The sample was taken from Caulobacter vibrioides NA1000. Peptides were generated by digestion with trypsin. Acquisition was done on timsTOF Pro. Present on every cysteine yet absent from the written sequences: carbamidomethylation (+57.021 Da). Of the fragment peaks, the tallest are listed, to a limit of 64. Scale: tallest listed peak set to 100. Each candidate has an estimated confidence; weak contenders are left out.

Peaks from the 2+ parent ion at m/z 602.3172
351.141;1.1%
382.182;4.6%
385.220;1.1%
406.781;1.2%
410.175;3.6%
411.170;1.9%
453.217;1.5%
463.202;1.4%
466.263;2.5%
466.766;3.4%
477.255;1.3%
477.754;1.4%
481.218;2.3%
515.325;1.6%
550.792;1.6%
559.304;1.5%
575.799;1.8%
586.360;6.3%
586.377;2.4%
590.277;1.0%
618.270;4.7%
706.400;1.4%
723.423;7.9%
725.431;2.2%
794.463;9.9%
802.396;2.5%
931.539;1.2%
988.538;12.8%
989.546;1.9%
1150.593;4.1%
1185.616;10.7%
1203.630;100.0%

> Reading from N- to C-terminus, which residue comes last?
Arginine, symbol R.

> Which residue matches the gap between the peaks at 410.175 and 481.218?
Delta = 71.043; match: alanine (A) (residue mass 71.037).

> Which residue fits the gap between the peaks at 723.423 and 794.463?
The separation is 71.040, consistent with alanine (A) at residue mass 71.037.

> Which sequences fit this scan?
SQGHAHALNLR 0.99

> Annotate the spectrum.
m/z 382.182: a4
m/z 385.220: y3-NH3
m/z 410.175: b4
m/z 453.217: a5
m/z 463.202: b5-H2O
m/z 466.263: y8²⁺
m/z 481.218: b5
m/z 515.325: y4
m/z 586.360: y5
m/z 590.277: a6
m/z 618.270: b6
m/z 706.400: y6-NH3
m/z 723.423: y6
m/z 794.463: y7
m/z 802.396: b8
m/z 931.539: y8
m/z 988.538: y9
m/z 989.546: y9+i
m/z 1203.630: p